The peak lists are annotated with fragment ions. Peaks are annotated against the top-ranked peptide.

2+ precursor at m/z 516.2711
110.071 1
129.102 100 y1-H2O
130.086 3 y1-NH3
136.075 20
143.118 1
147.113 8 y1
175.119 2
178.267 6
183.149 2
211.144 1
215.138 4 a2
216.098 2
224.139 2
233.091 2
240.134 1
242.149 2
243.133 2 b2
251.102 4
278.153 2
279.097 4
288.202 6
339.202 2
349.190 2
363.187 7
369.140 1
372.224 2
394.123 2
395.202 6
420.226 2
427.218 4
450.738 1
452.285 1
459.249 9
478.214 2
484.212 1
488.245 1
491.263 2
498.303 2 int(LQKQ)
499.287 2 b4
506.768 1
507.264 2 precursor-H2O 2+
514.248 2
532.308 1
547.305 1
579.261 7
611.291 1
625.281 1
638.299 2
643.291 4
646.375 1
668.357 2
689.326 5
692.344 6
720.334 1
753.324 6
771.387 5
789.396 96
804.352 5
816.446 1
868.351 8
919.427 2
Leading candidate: ELQKQEEK
Probability: 0.90
Elemental formula: C43H74N12O17
Theoretical neutral mass: 1030.5295 Da
Mass error: -1.8 ppm
Intensity explained: 32%
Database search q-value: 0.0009
Measured neutral mass: 1030.528 Da

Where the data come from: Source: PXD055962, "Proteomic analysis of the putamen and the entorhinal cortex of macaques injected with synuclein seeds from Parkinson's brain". Recorded for this sample: organism: Papio (baboon). The protease used was trypsin. Instrument and fragmentation method: Orbitrap Fusion Lumos, HCD.